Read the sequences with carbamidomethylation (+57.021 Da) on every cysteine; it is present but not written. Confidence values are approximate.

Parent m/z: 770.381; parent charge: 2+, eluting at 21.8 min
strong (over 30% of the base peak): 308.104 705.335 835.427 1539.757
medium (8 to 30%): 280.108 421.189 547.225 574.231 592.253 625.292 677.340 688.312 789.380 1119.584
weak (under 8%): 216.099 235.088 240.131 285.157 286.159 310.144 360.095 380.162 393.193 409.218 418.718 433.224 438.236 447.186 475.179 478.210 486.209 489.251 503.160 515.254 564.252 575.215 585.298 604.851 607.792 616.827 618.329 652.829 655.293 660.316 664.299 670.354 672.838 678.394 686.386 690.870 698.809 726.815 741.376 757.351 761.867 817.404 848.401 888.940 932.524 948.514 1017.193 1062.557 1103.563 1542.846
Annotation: {"y3 +FSR": 409.218, "y5 +SE": 625.292, "y7 +PL": 835.427, "y8 +I": 948.514, "y9 +N": 1062.557, "y10 +G": 1119.584, "y11²⁺ +I": 616.827, "b2 +CF": 308.104, "b3 +I": 421.189, "b4 +G": 478.210, "b5 +N": 592.253, "b6 +I": 705.335, "b6-NH3": 688.312, "a2": 280.108, "a3": 393.193, "a6": 677.340, "parent-NH3²⁺": 761.867, "parent": 1539.757, "internal IGN": 285.157}
Sequence: CFIGNIPLSEFSR
Assignment confidence: 99%
Formula: C69H106N18O20S | Calculated monoisotopic mass: 1538.7551 Da | Explained intensity: 66% | Bonds covered: 7 of 12 | Observed mass: 1538.747 Da | Residues whose order the peaks leave open: C1-F2, P7-L8, S9-E10, F11-R13

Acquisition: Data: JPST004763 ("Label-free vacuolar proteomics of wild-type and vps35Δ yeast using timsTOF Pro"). Species of origin: Saccharomyces cerevisiae. The proteins had been digested by trypsin. Spectrometer: timsTOF Pro.